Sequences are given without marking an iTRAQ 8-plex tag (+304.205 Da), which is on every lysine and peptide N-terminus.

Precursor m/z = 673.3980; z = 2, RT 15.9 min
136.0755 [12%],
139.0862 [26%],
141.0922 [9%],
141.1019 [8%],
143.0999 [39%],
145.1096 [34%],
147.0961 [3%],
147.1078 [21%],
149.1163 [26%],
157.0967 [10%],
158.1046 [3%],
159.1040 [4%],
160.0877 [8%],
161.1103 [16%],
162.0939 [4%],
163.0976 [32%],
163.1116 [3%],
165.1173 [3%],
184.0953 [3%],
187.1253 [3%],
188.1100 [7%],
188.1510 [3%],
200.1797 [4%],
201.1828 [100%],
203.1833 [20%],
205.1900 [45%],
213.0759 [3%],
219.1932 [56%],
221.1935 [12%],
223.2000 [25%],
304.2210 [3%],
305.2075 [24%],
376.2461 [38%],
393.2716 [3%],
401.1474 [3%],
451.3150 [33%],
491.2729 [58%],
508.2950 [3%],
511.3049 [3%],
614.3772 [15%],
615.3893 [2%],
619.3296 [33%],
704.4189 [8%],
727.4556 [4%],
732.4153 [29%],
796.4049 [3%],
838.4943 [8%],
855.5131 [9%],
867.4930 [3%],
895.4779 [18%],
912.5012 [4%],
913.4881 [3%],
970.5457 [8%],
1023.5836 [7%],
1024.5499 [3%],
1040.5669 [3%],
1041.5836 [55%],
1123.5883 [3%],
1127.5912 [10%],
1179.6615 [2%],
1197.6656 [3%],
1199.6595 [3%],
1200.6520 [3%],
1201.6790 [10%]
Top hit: GEAGLYK (85%)
Modified residues: only the fixed ones
Mass error: -3.6 ppm
Bond coverage: 4 of 6
Marked peaks: 136.0755 (immonium Y), 451.3150 (y(1)), 491.2729 (b(2)), 614.3772 (y(2)), 619.3296 (b(4)), 704.4189 (a(5)), 727.4556 (y(3)), 732.4153 (b(5)), 838.4943 (y(5)-NH3), 855.5131 (y(5)), 895.4779 (b(6))

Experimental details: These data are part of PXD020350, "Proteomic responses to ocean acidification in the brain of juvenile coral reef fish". The sample material stems from Acanthochromis polyacanthus. Recorded for this sample: material: whole brain; time: juvenile, 5 weeks old; extract: protein, tryptic peptides, SCX fractionated; mixed channels: control and elevated CO2 (short-term, long-term, inter-generational) for sensitive and tolerant parental phenotypes. For digestion, trypsin was used. Recorded on Q Exactive HF.